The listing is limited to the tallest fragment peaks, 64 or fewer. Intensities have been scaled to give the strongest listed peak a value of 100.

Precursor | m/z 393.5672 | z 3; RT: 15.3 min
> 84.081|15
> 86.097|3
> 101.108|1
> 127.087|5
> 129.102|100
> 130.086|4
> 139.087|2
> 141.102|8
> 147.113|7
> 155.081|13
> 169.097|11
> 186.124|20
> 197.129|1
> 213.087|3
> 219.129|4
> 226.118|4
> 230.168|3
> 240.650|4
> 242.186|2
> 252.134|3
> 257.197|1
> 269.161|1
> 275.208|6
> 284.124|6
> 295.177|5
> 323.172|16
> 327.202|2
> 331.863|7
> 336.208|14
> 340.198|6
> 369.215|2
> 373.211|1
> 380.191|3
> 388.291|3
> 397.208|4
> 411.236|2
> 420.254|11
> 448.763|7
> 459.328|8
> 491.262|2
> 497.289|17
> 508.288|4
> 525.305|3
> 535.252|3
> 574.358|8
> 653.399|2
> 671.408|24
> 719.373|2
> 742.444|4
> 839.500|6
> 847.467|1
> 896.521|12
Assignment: GKPGPAPDALKK
ID confidence: 99%
PTMs: none | Theoretical neutral mass: 1177.6819 Da | Share of listed intensity explained: 92% | Residues whose order the peaks leave open: G1-K2
What each peak is:
> 84.081|15 (imm(K-NH3))
> 86.097|3 (imm(L/I))
> 101.108|1 (imm(K))
> 127.087|5 (internal PG-CO)
> 129.102|100 (y_1-H2O)
> 130.086|4 (y_1-NH3)
> 139.087|2 (unassigned)
> 141.102|8 (unassigned)
> 147.113|7 (y_1)
> 155.081|13 (internal PG)
> 169.097|11 (b_2-NH3)
> 186.124|20 (b_2)
> 197.129|1 (unassigned)
> 213.087|3 (internal PD)
> 219.129|4 (b_5(2+))
> 226.118|4 (internal GPA)
> 230.168|3 (y_4(2+))
> 240.650|4 (unassigned)
> 242.186|2 (internal LK)
> 252.134|3 (internal PGP)
> 257.197|1 (y_2-H2O)
> 269.161|1 (unassigned)
> 275.208|6 (y_2)
> 284.124|6 (internal APD)
> 295.177|5 (unassigned)
> 323.172|16 (b_4-NH3)
> 327.202|2 (y_6-H2O(2+))
> 331.863|7 (y_10(3+))
> 336.208|14 (y_6(2+))
> 340.198|6 (b_4)
> 369.215|2 (unassigned)
> 373.211|1 (unassigned)
> 380.191|3 (unassigned)
> 388.291|3 (y_3)
> 397.208|4 (internal PDAL)
> 411.236|2 (unassigned)
> 420.254|11 (y_8(2+))
> 448.763|7 (y_9(2+))
> 459.328|8 (y_4)
> 491.262|2 (b_6-NH3)
> 497.289|17 (y_10(2+))
> 508.288|4 (b_6)
> 525.305|3 (internal PDALK)
> 535.252|3 (internal PGPAPD)
> 574.358|8 (y_5)
> 653.399|2 (y_6-H2O)
> 671.408|24 (y_6)
> 719.373|2 (unassigned)
> 742.444|4 (y_7)
> 839.500|6 (y_8)
> 847.467|1 (unassigned)
> 896.521|12 (y_9)

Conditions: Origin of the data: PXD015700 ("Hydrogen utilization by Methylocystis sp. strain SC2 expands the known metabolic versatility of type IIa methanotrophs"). The sample material stems from Methylocystis hydrogenophila. Sample conditions: strain: SC2; material: cells. Proteolysis: trypsin. Acquired on Q Exactive.